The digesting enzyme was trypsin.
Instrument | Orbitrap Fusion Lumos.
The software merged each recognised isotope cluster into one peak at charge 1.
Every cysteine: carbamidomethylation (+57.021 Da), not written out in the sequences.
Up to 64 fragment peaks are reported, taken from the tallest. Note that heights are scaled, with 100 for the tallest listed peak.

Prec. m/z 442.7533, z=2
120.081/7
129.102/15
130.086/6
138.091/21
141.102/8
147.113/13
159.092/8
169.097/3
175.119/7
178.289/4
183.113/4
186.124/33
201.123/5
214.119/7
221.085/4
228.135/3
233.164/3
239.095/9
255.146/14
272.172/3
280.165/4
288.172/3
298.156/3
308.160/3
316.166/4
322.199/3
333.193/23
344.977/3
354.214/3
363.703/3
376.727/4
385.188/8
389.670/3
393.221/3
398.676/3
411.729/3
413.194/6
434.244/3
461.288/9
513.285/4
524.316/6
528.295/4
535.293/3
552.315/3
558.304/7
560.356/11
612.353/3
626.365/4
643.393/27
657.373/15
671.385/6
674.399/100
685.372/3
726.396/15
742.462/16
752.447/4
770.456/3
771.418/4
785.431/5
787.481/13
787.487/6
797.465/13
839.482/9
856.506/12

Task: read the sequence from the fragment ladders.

The uncharged mass of the precursor at m/z 442.7533 (2+) is 883.492 Da.

Beginning at water plus a proton (19.018), read the y ions from the C-terminus:
y1 147.113: +128.095 = K
y2 333.193: +186.080 = W
y3 461.288: +128.095 = K
y4 560.356: +99.068 = V
y5 674.399: +114.043 = N
y6 787.481: +113.082 = L/I
Delta mass, final y ion to intact peptide (MH+): 97.02 = D(-18.01)

D(-18.01)INVKWK, calculated mass 883.492 Da, is the peptide that was matched. These steps cannot tell L from I.

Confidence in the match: 0.90
Fragment matches:
y1 147.11
y2 333.19
y3 461.29
y4 560.36
y5 674.40
y6 787.48
b5 552.32
y1-H2O 129.10
y1-NH3 130.09
y2-NH3 316.17
y4-NH3(2+) 272.17
y5-NH3 657.37
y6-NH3 770.46
b5-NH3 535.29
a2 183.11
a5 524.32
parent-NH3(2+) 434.24
int(NVKW) 528.30
Imm-W 159.09